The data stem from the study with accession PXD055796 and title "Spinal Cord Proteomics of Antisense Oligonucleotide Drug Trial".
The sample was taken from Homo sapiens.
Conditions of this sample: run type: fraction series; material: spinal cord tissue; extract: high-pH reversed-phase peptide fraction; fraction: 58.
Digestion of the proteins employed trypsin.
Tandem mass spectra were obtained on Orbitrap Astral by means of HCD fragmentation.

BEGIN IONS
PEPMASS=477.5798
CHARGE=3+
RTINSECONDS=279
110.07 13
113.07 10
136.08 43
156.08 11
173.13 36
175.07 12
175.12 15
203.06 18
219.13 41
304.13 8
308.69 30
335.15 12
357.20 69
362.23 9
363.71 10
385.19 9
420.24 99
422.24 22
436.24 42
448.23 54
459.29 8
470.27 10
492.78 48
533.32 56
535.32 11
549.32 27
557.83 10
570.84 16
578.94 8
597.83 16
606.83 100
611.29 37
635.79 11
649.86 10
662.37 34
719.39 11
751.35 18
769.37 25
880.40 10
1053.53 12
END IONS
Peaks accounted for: 175.12 y1 +R, 335.15 y2 +C[+57.0215], 448.23 y3 +L, 611.29 y4 +Y, 769.37 y6 +GT, 385.19 y6^2+, 420.24 b1 +[+304.2071]-D, 533.32 b2 +L, 662.37 b3 +E, 719.39 b4 +G, 751.35 y6-18, 880.40 y7-18, 136.08 Y immonium
Best candidate: [+304.2071]-DLEGTYLC[+57.0215]R
Conf.: firm, 99%
Elemental formula: C55[13C]7H100N14[15N]2O20S
Precursor mass error: -1.4 ppm
Cleavages seen: 8 of 8
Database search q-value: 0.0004
Residues the ladder does not order: none